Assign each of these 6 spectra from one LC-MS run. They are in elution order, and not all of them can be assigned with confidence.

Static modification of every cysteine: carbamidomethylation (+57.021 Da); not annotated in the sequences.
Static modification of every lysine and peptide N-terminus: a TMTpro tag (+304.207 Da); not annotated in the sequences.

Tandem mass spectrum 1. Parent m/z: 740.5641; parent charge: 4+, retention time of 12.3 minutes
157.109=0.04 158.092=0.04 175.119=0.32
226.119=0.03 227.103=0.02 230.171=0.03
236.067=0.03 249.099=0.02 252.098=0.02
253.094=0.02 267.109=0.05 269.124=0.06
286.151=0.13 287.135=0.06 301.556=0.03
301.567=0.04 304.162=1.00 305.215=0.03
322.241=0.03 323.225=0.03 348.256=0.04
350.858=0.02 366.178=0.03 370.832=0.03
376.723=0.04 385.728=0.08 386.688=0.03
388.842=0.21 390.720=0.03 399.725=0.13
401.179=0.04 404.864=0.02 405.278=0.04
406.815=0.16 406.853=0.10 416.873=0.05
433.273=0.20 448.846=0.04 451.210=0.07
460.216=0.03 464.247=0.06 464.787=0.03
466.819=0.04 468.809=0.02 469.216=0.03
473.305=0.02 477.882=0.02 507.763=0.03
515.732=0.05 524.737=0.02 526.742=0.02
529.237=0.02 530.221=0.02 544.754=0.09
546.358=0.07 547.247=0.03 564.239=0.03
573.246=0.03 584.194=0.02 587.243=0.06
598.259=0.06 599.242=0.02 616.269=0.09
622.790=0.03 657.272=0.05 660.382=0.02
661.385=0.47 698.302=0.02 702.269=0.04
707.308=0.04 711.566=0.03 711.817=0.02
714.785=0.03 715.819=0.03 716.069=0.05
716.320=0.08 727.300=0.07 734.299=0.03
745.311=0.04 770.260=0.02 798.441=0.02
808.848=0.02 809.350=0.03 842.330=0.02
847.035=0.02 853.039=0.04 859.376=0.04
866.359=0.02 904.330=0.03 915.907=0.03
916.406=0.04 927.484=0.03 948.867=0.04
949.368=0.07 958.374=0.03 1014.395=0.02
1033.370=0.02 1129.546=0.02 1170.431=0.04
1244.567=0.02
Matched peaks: 175.119 is y1 +R, 304.162 is y2 +E, 547.247 is y4 +QD, 433.273 is b1 +Q, 546.358 is b2 +L, 661.385 is b3 +D, 798.441 is b4 +H, 399.725 is b4^2, 927.484 is b5 +E, 464.247 is b5^2, 507.763 is b6^2 +S, 1129.546 is b7 +D, 1244.567 is b8 +D, 622.790 is b8^2, 715.819 is b10^2 +AD, 915.907 is b13^2 +RED, 157.109 is y1-H2O, 158.092 is y1-NH3, 286.151 is y2-H2O, 287.135 is y2-NH3, 401.179 is y3-H2O, 529.237 is y4-H2O, 530.221 is y4-NH3, 616.269 is y5-H3PO4, 386.688 is y6-H3PO4^2, 451.210 is y7-H3PO4^2, 515.732 is y8-H3PO4^2, 573.246 is y9-H3PO4^2, 808.848 is y13-H3PO4^2, 866.359 is y14-H3PO4^2, 390.720 is b4-H2O^2, 707.308 is b10-NH3^2, 405.278 is a1, 249.099 is int HE-H2O, 253.094 is int DH, 267.109 is int HE, 366.178 is int LDH, 305.215 is whole tag, 716.320 is b10^2+i, 809.350 is y13-H3PO4^2+i, 916.406 is b13^2+i
Proposed sequence: QLDHESDDADREDEERS(ph)QDER via the M+1 peak
How sure: 0.99
Molecular formula: C106[13C]7H178N35[15N]2O54P | Intensity explained: 59% | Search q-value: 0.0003 | Stretches of unproven order: A9-D10, R11-D13, E14-S17, Q18-D19

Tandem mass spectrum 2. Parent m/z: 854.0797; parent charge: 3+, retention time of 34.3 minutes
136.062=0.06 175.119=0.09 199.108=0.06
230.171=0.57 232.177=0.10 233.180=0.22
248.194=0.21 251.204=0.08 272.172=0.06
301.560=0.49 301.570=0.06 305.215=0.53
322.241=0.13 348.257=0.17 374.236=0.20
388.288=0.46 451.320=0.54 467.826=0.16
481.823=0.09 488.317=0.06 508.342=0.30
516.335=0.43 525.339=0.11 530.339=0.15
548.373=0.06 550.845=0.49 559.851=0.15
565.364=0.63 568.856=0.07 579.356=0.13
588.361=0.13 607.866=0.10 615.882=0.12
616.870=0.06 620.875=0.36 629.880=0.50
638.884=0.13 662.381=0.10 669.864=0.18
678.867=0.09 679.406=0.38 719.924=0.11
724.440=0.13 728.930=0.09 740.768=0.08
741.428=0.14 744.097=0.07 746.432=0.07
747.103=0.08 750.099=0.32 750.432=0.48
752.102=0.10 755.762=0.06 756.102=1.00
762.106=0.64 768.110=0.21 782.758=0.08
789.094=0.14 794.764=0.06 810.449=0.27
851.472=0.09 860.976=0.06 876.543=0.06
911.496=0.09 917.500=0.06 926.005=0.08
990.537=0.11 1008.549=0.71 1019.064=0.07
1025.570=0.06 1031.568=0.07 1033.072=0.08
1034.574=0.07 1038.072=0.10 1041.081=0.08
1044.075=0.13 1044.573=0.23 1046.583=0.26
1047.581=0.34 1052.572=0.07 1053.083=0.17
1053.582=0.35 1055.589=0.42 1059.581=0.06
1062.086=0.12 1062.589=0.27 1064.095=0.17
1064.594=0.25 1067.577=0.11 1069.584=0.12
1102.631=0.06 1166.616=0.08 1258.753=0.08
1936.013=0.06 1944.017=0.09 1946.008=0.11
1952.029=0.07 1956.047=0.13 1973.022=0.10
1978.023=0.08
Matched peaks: 451.320 is y1 +K, 508.342 is y2 +G, 565.364 is y3 +G, 679.406 is y4 +N, 810.449 is y5 +M, 911.496 is y6 +T, 1008.549 is y7 +P, 662.381 is y4-NH3, 990.537 is y7-H2O, 530.339 is b2-H3PO4, 481.823 is b3-H3PO4^2, 525.339 is b4-H3PO4^2, 305.215 is whole tag
Proposed sequence: S(ph)RKSS(ph)GT(ph)PTMNGGK
How sure: 0.85
Next best: S(ph)RKS(ph)S(ph)GTPTMNGGK (0.05)
Molecular formula: C79[13C]21H176N23[15N]6O39P3S | Intensity explained: 21% | Stretches of unproven order: S1-T7

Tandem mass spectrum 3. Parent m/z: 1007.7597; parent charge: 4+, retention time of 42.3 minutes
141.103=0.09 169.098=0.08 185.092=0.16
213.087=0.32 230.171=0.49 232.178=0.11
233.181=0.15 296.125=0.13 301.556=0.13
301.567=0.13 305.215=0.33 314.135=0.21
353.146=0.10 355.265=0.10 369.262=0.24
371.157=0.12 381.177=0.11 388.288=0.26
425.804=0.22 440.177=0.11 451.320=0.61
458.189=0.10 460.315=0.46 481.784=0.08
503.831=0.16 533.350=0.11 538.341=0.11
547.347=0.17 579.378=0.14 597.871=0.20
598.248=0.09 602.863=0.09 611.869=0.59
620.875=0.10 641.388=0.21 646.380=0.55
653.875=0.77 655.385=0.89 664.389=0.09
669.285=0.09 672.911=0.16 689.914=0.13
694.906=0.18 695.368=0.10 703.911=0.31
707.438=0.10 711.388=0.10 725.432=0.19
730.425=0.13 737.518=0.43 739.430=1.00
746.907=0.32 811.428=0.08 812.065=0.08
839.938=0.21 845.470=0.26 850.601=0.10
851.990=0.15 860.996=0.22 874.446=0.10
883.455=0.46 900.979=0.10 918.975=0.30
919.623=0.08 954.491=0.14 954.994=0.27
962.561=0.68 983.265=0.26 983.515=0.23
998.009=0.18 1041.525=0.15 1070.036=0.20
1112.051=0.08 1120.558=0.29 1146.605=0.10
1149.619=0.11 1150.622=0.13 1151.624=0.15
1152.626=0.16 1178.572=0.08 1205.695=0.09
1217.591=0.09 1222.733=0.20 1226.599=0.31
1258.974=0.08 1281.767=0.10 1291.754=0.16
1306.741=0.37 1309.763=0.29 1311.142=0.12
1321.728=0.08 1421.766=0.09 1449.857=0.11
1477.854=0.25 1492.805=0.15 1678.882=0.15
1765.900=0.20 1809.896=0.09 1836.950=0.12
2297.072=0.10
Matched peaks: 451.320 is y1 +K, 579.378 is y2 +Q, 707.438 is y3 +Q, 962.561 is y6 +PGT, 481.784 is y6^2, 1205.695 is y8 +SR, 1306.741 is y9 +T, 653.875 is y9^2, 1421.766 is y10 +D, 711.388 is y10^2, 1492.805 is y11 +A, 746.907 is y11^2, 811.428 is y12^2 +E, 1678.882 is y13 +G, 839.938 is y13^2, 1765.900 is y14 +S, 883.455 is y14^2, 1836.950 is y15 +A, 918.975 is y15^2, 954.491 is y16^2 +A, 998.009 is y17^2 +S, 1041.525 is y18^2 +S, 1070.036 is y19^2 +G, 1120.558 is y20^2 +T, 1226.599 is y22^2 +PD, 737.518 is b1 +K, 369.262 is b1^2, 850.601 is b2 +L, 425.804 is b2^2, 874.446 is y14-H2O^2, 1112.051 is y20-NH3^2, 1217.591 is y22-H2O^2, 919.623 is b3-H3PO4, 460.315 is b3-H3PO4^2, 503.831 is b4-H3PO4^2, 547.347 is b5-H3PO4^2, 1222.733 is b6-H3PO4, 611.869 is b6-H3PO4^2, 1309.763 is b7-H3PO4, 655.385 is b7-H3PO4^2, 695.368 is b7-H2O^2, 703.911 is b8-H3PO4^2, 1477.854 is b9-H3PO4, 739.430 is b9-H3PO4^2, 845.470 is b11-H3PO4^2, 141.103 is int PA-CO, 169.098 is int PA, 185.092 is int SP, 213.087 is int PD, 296.125 is int ESP-H2O, 314.135 is int ESP, 371.157 is int PDTG, 381.177 is int PAPD, 458.189 is int PDTGS, 305.215 is whole tag, 954.994 is y16^2+i
Proposed sequence: KLS(ph)SSESPAPDTGSSAASGEADTSRPGTQQK via the M+1 peak
How sure: 0.85
Next best: KLSS(ph)SESPAPDTGSSAASGEADTSRPGTQQK via the M+1 peak (0.10)
Molecular formula: C145[13C]21H276N41[15N]6O65P | Intensity explained: 68% | Stretches of unproven order: S3-A9, P10-D11, S24-R25, P26-T28

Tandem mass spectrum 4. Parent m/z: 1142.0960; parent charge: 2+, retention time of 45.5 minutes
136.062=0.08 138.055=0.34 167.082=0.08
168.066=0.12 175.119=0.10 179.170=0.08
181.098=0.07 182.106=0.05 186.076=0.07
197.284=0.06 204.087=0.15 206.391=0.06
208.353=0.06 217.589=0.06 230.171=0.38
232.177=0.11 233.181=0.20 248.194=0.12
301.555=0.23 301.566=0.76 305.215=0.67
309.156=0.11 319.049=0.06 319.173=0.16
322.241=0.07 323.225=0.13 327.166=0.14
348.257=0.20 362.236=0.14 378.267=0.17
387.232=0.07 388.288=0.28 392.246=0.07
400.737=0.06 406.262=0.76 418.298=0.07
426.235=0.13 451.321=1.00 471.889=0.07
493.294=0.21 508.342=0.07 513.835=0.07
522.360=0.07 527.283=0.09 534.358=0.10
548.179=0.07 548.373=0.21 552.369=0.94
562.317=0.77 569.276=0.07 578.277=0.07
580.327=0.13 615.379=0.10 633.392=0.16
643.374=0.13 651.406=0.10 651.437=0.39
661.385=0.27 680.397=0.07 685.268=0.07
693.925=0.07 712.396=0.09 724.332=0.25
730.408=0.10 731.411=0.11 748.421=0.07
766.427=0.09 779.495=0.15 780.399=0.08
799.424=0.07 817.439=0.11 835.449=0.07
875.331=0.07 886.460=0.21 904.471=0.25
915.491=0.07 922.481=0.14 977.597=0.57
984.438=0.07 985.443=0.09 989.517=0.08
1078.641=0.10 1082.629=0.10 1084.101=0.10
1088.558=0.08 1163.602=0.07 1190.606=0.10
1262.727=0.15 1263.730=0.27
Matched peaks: 451.321 is y1 +K, 552.369 is y2 +T, 651.437 is y3 +V, 779.495 is y4 +Q, 977.597 is y6 +PT, 1078.641 is y7 +T, 1262.727 is y9 +PS, 406.262 is b1 +T, 493.294 is b2 +S, 580.327 is b3 +S, 766.427 is b5 +VS, 534.358 is y2-H2O, 562.317 is b3-H2O, 661.385 is b4-H2O, 748.421 is b5-H2O, 835.449 is b6-H2O, 922.481 is b7-H3PO4, 378.267 is a1, 309.156 is int PTQ-H2O, 327.166 is int PTQ, 426.235 is int PTQV, 527.283 is int PTQVT, 305.215 is whole tag, 1263.730 is y9+i
Proposed sequence: TSSVSSS(ph)PSTPTQVTK via the M+1 peak
How sure: 0.65
Next best: TSSVSS(ph)SPSTPTQVTK via the M+1 peak (0.30)

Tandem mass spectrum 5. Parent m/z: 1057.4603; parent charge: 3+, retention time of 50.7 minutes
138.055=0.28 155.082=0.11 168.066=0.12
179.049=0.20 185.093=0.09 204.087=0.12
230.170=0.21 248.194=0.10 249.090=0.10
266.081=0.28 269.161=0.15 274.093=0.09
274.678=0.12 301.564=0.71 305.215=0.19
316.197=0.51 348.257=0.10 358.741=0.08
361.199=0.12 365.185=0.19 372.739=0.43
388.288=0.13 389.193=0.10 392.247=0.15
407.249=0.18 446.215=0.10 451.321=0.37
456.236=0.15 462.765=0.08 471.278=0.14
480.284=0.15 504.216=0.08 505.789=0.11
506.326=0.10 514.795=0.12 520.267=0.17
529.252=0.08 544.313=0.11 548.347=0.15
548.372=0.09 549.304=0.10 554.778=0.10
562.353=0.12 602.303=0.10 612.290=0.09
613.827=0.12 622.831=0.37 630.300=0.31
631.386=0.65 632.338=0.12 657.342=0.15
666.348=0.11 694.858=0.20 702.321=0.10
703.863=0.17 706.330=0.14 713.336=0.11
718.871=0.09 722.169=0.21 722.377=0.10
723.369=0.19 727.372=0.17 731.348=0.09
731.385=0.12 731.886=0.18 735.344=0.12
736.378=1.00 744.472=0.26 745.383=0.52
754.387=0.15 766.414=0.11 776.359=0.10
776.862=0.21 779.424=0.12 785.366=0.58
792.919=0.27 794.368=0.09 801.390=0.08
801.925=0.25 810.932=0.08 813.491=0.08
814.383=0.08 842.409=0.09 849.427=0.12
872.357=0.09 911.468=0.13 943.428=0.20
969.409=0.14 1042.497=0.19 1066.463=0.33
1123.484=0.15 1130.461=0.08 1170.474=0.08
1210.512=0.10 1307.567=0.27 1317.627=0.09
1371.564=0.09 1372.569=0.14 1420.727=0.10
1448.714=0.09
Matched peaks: 179.049 is y1 +C, 266.081 is y2 +S, 1130.461 is y10, 1371.564 is y13 +PSG, 392.247 is b1 +S, 548.347 is b2 +R, 274.678 is b2^2, 365.185 is b3^2 +T(ph), 872.357 is y8-CH4SO, 969.409 is y9-CH4SO, 1066.463 is y10-CH4SO, 1123.484 is y11-CH4SO, 1210.512 is y12-CH4SO, 1307.567 is y13-CH4SO, 631.386 is b3-H3PO4, 316.197 is b3-H3PO4^2, 744.472 is b4-H3PO4, 372.739 is b4-H3PO4^2, 911.468 is b5-H3PO4, 456.236 is b5-H3PO4^2, 520.267 is b6-H3PO4^2, 794.368 is b12-H3PO4^2, 389.193 is int PPGH, 305.215 is whole tag, 1372.569 is y13+i
Proposed sequence: SRT(ph)LS(ph)QSSESGTLPSGPPGHTM(ox)EVSC via the M+1 peak
How sure: 0.50
Next best: SRT(ph)LSQSSESGTLPS(ph)GPPGHTM(ox)EVSC via the M+1 peak (0.25); SRT(ph)LSQSSESGT(ph)LPSGPPGHTM(ox)EVSC via the M+1 peak (0.10)

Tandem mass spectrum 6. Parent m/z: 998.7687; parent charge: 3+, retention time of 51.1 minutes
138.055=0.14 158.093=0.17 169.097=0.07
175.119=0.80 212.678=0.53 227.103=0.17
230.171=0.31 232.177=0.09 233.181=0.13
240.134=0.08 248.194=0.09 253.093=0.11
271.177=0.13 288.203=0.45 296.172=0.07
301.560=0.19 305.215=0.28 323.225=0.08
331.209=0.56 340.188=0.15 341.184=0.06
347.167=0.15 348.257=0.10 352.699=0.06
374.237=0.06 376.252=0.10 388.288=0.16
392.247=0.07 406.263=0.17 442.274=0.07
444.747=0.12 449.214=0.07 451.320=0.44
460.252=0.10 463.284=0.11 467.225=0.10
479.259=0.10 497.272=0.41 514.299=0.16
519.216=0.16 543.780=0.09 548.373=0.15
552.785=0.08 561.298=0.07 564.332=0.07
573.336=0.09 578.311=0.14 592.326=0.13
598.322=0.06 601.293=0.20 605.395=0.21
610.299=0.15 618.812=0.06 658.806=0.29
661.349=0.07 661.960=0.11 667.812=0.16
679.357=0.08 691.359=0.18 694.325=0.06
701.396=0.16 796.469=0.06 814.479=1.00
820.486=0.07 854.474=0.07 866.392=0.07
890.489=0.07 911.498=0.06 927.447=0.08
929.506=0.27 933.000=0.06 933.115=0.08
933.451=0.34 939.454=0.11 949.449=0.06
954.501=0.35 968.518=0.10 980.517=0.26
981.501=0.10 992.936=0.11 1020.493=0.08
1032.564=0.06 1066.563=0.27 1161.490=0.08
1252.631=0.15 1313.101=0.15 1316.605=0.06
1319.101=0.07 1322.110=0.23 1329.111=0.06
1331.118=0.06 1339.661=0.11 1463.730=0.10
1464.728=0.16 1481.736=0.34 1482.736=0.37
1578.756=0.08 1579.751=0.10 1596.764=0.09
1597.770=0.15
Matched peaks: 175.119 is y1 +R, 331.209 is y3 +GV, 460.252 is y4 +E, 573.336 is y5 +I, 701.396 is y6 +Q, 814.479 is y7 +I, 929.506 is y8 +D, 1066.563 is y9 +H, 1252.631 is y11 +GE, 406.263 is b1 +T, 463.284 is b2 +G, 592.326 is b3 +E, 158.093 is y1-NH3, 796.469 is y7-H2O, 911.498 is y8-H2O, 1463.730 is y14-H3PO4, 1578.756 is y15-H3PO4, 661.349 is b4-H3PO4, 444.747 is b6-H3PO4^2, 552.785 is b8-H3PO4^2, 610.299 is b9-H3PO4^2, 667.812 is b10-H3PO4^2, 564.332 is a3, 305.215 is whole tag, 1464.728 is y14-H3PO4+i, 1579.751 is y15-H3PO4+i
Proposed sequence: TGES(ph)ARSEDDAAS(ph)GEHDIQIEGVR via the M+1 peak
How sure: 0.70
Next best: TGESARS(ph)EDDAAS(ph)GEHDIQIEGVR via the M+1 peak (0.25)

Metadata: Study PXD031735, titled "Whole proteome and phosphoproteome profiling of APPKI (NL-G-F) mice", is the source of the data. Species of origin: Mus musculus. Sample conditions: material: brain. Enzymatic digestion was performed using trypsin. Note that the data were acquired on Q Exactive HF with HCD fragmentation.